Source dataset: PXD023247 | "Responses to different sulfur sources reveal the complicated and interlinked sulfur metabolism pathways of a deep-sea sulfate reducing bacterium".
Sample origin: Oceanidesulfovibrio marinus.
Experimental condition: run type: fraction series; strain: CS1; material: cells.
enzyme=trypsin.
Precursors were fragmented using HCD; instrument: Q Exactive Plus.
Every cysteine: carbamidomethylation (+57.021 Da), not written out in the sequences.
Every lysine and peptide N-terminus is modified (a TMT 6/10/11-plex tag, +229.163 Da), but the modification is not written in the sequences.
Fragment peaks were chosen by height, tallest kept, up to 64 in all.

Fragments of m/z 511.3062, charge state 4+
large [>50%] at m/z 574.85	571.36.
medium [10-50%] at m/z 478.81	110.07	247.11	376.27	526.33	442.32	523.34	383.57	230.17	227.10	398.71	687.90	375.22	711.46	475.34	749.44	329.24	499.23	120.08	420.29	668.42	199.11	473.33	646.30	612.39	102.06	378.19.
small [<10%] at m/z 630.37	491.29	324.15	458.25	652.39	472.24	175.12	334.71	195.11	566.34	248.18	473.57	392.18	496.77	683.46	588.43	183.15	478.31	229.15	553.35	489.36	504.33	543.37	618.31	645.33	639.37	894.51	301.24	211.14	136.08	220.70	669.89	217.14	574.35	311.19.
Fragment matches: 102.06 is imm. E, 183.15 is PL-CO internal, 195.11 is PP internal, 199.11 is EP-CO internal, 211.14 is PL internal, 227.10 is EP internal, 230.17 is cleaved tag, 301.24 is a1, 324.15 is EPP internal, 329.24 is b1, 376.27 is y1, 383.57 is y8^3, 420.29 is y5^2, 442.32 is b2, 473.33 is y2, 491.29 is y11^3, 526.33 is y7^2, 543.37 is a3, 553.35 is b3-H2O, 566.34 is y8-NH3^2, 571.36 is b3, 574.85 is y8^2, 630.37 is y9-H2O^2, 639.37 is y9^2, 668.42 is b4, 683.46 is y4, 687.90 is y10^2, 894.51 is b6
Proposed sequence: VIEPPEPPDRPLPK [near certain, 99%]
Chemical formula: C89[13C]8H158N20[15N]2O25
Calculated monoisotopic mass: 2041.1978 Da
Mass error: -1.0 ppm
Explained intensity: 55%
Bonds covered: 11 of 13
Protein: Type IV pilus secretin PilQ (pilQ, A0A6P1ZIH4)
Protein positions: 63-76
Observed mass: 2041.196 Da